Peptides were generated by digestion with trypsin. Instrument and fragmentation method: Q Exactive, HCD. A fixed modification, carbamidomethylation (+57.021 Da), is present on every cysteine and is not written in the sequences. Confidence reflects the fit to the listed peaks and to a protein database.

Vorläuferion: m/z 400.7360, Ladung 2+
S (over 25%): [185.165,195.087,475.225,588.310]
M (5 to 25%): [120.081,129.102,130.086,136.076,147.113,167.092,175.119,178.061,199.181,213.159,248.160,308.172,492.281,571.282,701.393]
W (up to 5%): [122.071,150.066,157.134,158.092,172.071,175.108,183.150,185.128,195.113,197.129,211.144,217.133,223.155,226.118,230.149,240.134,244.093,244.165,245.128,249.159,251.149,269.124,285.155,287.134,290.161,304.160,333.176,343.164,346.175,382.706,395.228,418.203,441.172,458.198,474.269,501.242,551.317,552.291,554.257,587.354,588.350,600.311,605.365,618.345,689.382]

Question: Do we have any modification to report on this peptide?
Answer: Modifications to report: none.

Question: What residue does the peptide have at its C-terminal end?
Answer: R (arginine).

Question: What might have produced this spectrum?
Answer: VLLGNER
Match confidence: almost certain, 99%

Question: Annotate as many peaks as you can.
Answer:
- y1-NH3, 158.092
- GN internal, 172.071
- y1, 175.119
- a2, 185.165
- b2, 213.159
- NE internal, 244.093
- LGN internal, 285.155
- y2-NH3, 287.134
- y2, 304.160
- y3, 418.203
- y4-NH3, 458.198
- y4, 475.225
- y5-NH3, 571.282
- y5, 588.310
- y6, 701.393

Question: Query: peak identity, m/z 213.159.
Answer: You are looking at b2 at m/z 213.159, which corresponds to the first 2 residues (VL), charge 1+.